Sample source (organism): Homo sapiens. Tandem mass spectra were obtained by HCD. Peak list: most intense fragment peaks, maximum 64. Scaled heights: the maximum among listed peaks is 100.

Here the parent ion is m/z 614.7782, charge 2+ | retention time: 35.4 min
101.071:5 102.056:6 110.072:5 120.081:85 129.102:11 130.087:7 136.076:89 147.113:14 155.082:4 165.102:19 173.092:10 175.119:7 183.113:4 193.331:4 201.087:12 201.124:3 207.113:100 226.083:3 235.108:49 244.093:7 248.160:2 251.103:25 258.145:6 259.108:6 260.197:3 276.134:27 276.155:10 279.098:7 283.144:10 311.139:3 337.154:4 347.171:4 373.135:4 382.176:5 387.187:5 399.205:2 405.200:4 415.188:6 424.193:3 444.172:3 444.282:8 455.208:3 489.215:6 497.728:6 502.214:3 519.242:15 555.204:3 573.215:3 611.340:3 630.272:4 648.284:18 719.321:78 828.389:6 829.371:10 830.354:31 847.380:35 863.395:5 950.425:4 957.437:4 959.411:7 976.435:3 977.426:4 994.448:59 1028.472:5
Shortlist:
#1 AYFQAENEEK (confident)
Formula: C54H77N13O20
Mass error: +0.9 ppm
Matched intensity: 84%
Order taken from the database: A1-Y2
Peak labels: 147.113 is y1, 276.155 is y2, 405.200 is y3, 519.242 is y4, 648.284 is y5, 719.321 is y6, 847.380 is y7, 424.193 is y7^2, 994.448 is y8, 497.728 is y8^2, 235.108 is b2, 382.176 is b3, 129.102 is y1-H2O, 130.087 is y1-NH3, 258.145 is y2-H2O, 387.187 is y3-H2O, 502.214 is y4-NH3, 630.272 is y5-H2O, 829.371 is y7-H2O, 830.354 is y7-NH3, 415.188 is y7-H2O^2, 976.435 is y8-H2O, 977.426 is y8-NH3, 489.215 is y8-NH3^2, 207.113 is a2, 173.092 is AE-CO internal, 201.087 is AE internal, 226.083 is EN-H2O internal, 244.093 is EN internal, 276.134 is FQ internal, 283.144 is YF-CO internal, 311.139 is YF internal, 347.171 is FQA internal, 373.135 is ENE internal, 444.172 is AENE internal, 101.071 is imm. Q, 102.056 is imm. E, 120.081 is imm. F, 136.076 is imm. Y